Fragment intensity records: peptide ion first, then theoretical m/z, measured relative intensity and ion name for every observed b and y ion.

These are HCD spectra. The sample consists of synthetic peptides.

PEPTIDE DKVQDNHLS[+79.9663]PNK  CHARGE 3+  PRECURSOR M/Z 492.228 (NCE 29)
147.113 <47> y1
244.129 <65> b2
261.156 <10> y2
343.198 <41> b3
358.208 <73> y3
388.179 <8> y6(2+)
419.196 <24> b7(2+)
445.200 <40> y7(2+)
471.256 <9> b4
502.714 <8> y8(2+)
525.207 <16> y4
566.743 <26> y9(2+)
586.283 <35> b5
607.764 <22> b10(2+)
616.277 <100> y10(2+)
638.291 <15> y5
700.326 <9> b6
837.385 <12> b7
889.393 <10> y7
1004.420 <11> y8

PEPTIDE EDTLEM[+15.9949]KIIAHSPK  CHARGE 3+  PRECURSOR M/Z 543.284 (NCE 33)
147.113 <32> y1
234.632 <11> y4(2+)
244.166 <80> y2
245.077 <25> b2
270.150 <14> y5(2+)
326.692 <16> y6(2+)
331.198 <60> y3
346.124 <7> b3
383.235 <5> y7(2+)
447.282 <13> y8(2+)
468.257 <31> y4
520.800 <43> y9(2+)
539.294 <100> y5
585.321 <60> y10(2+)
588.251 <2> b5
641.863 <44> y11(2+)
652.378 <89> y6
692.387 <36> y12(2+)
749.900 <16> y13(2+)
765.462 <27> y7
893.557 <12> y8
1040.592 <3> y9
1169.635 <4> y10

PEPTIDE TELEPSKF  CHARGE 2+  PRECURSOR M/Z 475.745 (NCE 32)
166.086 <35> y1
231.098 <93> b2
294.181 <29> y2
344.182 <12> b3
381.213 <12> y3
478.266 <100> y4
607.309 <11> y5
720.393 <29> y6

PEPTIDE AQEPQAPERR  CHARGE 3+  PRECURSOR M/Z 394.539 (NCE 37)
166.114 <9> y2(2+)
175.119 <51> y1
200.103 <31> b2
279.161 <11> y4(2+)
314.680 <15> y5(2+)
329.146 <2> b3
331.220 <16> y2
378.709 <14> y6(2+)
426.198 <2> b4
427.236 <100> y7(2+)
491.757 <10> y8(2+)
555.786 <1> y9(2+)
557.315 <17> y4
628.353 <11> y5
722.347 <8> b7
756.411 <5> y6
853.464 <2> y7

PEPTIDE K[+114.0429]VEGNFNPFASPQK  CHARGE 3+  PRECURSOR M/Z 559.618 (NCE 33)
147.113 <6> y1
275.171 <3> y2
342.214 <9> b2
372.224 <46> y3
387.711 <40> y7(2+)
395.198 <1> b6(2+)
452.220 <1> b7(2+)
459.256 <21> y4
471.256 <11> b3
528.278 <6> b4
530.293 <33> y5
642.321 <41> b5
677.362 <34> y6
774.414 <100> y7
789.389 <28> b6
888.457 <4> y8
903.432 <13> b7

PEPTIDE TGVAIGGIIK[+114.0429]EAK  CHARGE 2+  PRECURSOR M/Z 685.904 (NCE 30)
147.113 <4> y1
159.076 <13> b2
218.150 <5> y2
258.145 <62> b3
329.182 <70> b4
347.193 <5> y3
442.266 <12> b5
465.274 <3> y8(2+)
499.287 <2> b6
521.816 <5> y9(2+)
556.309 <4> b7
557.335 <6> y10(2+)
589.330 <16> y4
606.869 <2> y11(2+)
669.393 <3> b8
702.414 <15> y5
815.499 <5> y6
872.520 <20> y7
929.541 <100> y8
1042.625 <30> y9
1113.663 <22> y10

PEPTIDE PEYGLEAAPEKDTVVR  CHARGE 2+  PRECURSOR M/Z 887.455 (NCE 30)
175.119 <12> y1
227.103 <33> b2
390.166 <17> b3
447.187 <10> b4
474.303 <18> y4
560.271 <15> b5
664.364 <2> y12(2+)
689.314 <19> b6
692.875 <9> y13(2+)
717.425 <5> y6
760.351 <19> b7
774.407 <42> y14(2+)
831.388 <20> b8
838.928 <11> y15(2+)
943.521 <100> y8
1014.558 <42> y9
1085.595 <52> y10
1214.638 <35> y11
1300.606 <8> b12
1384.743 <15> y13
1547.806 <4> y14

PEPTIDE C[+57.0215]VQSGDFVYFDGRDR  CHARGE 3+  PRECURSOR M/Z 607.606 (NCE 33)
175.119 <31> y1
252.138 <18> y4(2+)
260.106 <31> b2
290.146 <4> y2
383.186 <3> y6(2+)
388.165 <11> b3
464.717 <16> y7(2+)
503.268 <23> y4
514.251 <10> y8(2+)
587.786 <75> y9(2+)
618.295 <2> y5
645.299 <7> y10(2+)
673.810 <32> y11(2+)
717.326 <96> y12(2+)
765.364 <3> y6
781.355 <100> y13(2+)
830.889 <15> y14(2+)
928.427 <5> y7

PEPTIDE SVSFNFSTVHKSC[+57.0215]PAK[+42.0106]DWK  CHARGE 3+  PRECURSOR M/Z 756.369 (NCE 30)
147.113 <13> y1
187.108 <29> b2
274.140 <11> b3
333.192 <31> y2
448.219 <10> y3
618.325 <4> y4
649.819 <17> y10(2+)
749.877 <5> y12(2+)
786.414 <18> y6
793.393 <26> y13(2+)
866.927 <27> y14(2+)
923.949 <47> y15(2+)
997.483 <21> y16(2+)
1033.477 <21> y8
1040.999 <100> y17(2+)
1161.572 <9> y9
1298.631 <19> y10

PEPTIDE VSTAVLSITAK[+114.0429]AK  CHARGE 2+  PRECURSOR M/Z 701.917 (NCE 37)
147.113 <17> y1
187.108 <9> b2
218.150 <13> y2
288.155 <8> b3
359.193 <59> b4
458.261 <9> b5
460.288 <60> y3
531.325 <41> y4
632.373 <68> y5
745.457 <28> y6
832.489 <100> y7
945.573 <100> y8
1044.641 <28> y9
1115.678 <12> y10

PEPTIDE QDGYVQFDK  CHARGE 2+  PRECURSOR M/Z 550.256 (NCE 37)
147.113 <61> y1
244.093 <13> b2
262.140 <81> y2
301.114 <7> b3
409.208 <100> y3
464.178 <3> b4
537.267 <45> y4
563.246 <4> b5
636.335 <59> y5
799.398 <6> y6
856.420 <16> y7
953.400 <2> b8
971.447 <7> y8

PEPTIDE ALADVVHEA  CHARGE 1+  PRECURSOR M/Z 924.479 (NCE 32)
185.128 <13> b2
256.166 <7> b3
356.156 <100> y3
371.193 <36> b4
455.225 <15> y4
470.261 <41> b5
554.293 <7> y5
569.329 <17> b6
706.388 <22> b7
835.431 <23> b8